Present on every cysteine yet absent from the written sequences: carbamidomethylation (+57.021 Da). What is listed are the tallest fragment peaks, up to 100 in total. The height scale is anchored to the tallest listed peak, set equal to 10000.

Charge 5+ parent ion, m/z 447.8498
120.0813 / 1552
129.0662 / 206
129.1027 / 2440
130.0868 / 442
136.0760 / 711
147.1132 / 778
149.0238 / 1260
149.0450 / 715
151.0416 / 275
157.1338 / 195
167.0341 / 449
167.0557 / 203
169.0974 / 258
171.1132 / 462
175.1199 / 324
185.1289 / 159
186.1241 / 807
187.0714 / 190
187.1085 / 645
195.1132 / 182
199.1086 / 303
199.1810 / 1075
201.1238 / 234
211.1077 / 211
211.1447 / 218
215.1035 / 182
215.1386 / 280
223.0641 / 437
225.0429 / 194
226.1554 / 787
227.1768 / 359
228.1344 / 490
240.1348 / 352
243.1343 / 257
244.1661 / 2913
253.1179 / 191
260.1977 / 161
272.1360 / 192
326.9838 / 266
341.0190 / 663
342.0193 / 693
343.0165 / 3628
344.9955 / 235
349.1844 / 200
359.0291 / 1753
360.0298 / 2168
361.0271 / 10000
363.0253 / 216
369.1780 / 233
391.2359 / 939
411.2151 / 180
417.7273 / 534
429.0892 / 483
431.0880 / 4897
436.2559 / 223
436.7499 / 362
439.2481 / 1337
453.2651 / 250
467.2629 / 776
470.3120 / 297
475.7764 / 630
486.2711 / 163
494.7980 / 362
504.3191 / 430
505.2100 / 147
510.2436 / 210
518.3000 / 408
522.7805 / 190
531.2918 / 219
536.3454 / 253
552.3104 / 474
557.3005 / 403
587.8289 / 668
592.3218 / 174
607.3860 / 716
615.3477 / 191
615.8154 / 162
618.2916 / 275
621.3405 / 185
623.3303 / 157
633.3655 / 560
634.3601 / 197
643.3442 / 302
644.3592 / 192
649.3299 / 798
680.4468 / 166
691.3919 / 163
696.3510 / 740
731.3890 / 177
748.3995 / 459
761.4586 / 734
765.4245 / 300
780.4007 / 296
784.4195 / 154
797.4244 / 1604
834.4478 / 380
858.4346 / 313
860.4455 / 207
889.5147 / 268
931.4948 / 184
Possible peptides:
- GKYSRLEVQADVQKEIFPK - 99%
Modifications: none; Chemical formula: C101H163N27O30; Precursor error: +3.0 ppm; Intensity explained: 29%; Cleavages seen: 15 of 18; Protein: E3 ubiquitin-protein ligase RNF19B (RNF19B, Q6ZMZ0); Protein positions: 534-552; Taxon: Homo sapiens; Observed mass: 2234.213 Da
Peak annotations: immonium F 120.0813 | y1-H2O 129.1027 | y1-NH3 130.0868 | immonium Y 136.0760 | y1 147.1132 | b2-NH3 169.0974 | b2 186.1241 | y2-H2O 226.1554 | y2 244.1661 | b3 349.1844 | y3 391.2359 | b7^2 417.7273 | y7-H2O^2 436.2559 | y7-NH3^2 436.7499 | b8^2 467.2629 | int SRLE 486.2711 | y8^2 494.7980 | y4 504.3191 | int KEIF 518.3000 | b9-NH3^2 522.7805 | b9^2 531.2918 | y9^2 552.3104 | y10^2 587.8289 | b5 592.3218 | y5-H2O 615.3477 | b11-NH3^2 615.8154 | y5 633.3655 | y11-NH3^2 643.3442 | y6 761.4586 | b7 834.4478 | y7 889.5147

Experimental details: The sample analysed here came from Homo sapiens. The digest was prepared with trypsin. Fragmentation was done with HCD.